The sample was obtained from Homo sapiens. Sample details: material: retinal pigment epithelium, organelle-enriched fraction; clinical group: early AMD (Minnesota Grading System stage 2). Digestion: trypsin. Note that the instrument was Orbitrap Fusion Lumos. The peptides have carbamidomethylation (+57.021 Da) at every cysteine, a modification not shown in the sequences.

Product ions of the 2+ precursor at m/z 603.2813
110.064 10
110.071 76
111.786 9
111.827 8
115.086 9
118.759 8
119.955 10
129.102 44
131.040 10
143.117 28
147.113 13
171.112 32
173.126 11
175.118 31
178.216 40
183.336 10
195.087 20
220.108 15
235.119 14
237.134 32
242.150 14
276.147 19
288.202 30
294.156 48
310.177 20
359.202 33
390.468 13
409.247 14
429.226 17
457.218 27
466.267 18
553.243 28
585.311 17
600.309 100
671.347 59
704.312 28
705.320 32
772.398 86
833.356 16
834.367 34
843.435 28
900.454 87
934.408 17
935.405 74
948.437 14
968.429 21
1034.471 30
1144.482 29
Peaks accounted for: 175.118 = y1 | 600.309 = y5 | 671.347 = y6 | 772.398 = y7 | 843.435 = y8 | 900.454 = y9
Possible identities:
1. SSMGATAPEAQR - 0.99
Modified residues: none
Elemental formula: C47H80N16O19S
Calculated monoisotopic mass: 1204.5506 Da
Matched intensity: 28%
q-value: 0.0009
Taxon: Homo sapiens
Stretches of unproven order: S1-M3, P8-Q11